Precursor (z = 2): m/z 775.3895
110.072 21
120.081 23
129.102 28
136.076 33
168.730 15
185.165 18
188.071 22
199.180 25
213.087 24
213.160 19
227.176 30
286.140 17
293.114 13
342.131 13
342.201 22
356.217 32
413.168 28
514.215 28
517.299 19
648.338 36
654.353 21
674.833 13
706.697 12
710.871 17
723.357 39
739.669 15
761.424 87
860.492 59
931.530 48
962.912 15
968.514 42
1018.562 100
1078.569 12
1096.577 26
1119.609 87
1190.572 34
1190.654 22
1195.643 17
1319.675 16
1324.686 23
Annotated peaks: 1018.562 is y9, 761.424 is y6, 1119.609 is y10, 860.492 is y7, 931.530 is y8, 648.338 is y5, 514.215 is b5-H2O, 129.102 is y1-H2O, 413.168 is b4-H2O, 213.087 is b2-H2O, 1190.654 is y11, 517.299 is y4, 213.160 is int. VL, 185.165 is int. VL-CO, 710.871 is y13++, 342.131 is b3-H2O
Putative IDs:
1. ETEATSAVLMEQIK: 0.99
Monoisotopic mass: 1548.7705 Da | Mass error: -3.9 ppm | Cleavages seen: 9 of 13 | Precursor neutral mass: 1548.764 Da

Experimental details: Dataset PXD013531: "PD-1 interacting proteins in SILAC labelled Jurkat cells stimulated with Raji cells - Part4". Source organism: Homo sapiens. Experimental condition: strain: Jurkat T cells with heavy-labelled Raji B cells; material: PD-1-OST affinity-purified complexes from cell lysate; extract: Strep-Tactin affinity purification. Protein cleavage by trypsin. Instrument | Orbitrap Fusion Lumos. Note that fragments of known charge are reported as if singly charged.